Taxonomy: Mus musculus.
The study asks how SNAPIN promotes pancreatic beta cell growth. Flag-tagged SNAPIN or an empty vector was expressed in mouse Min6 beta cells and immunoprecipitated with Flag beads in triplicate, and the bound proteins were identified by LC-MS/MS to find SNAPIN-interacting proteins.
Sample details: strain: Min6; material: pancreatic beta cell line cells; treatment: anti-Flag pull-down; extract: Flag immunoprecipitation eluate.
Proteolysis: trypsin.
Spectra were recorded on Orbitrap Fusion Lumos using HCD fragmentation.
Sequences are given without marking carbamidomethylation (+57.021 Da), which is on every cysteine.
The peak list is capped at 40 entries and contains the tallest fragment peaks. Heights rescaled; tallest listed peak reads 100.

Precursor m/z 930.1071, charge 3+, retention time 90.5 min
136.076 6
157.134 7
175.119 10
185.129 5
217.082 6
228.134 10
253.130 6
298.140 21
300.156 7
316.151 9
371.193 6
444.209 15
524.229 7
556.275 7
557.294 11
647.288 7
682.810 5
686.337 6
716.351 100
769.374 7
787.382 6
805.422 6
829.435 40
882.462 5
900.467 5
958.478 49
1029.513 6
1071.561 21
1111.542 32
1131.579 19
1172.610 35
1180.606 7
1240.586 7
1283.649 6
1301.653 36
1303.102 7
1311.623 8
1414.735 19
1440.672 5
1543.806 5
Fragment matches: {"175.12": "y1", "1111.54": "y9", "556.28": "y9^2+", "1240.59": "y10", "1311.62": "y11", "1440.67": "y12", "185.13": "b2", "157.13": "a2", "136.08": "imm. Y"}
Candidate peptides:
1) ALPN[Deamidated]GRDAPDGPSVEAEPEYTFEGLR (low, 40%)
Measured neutral mass: 2787.299 Da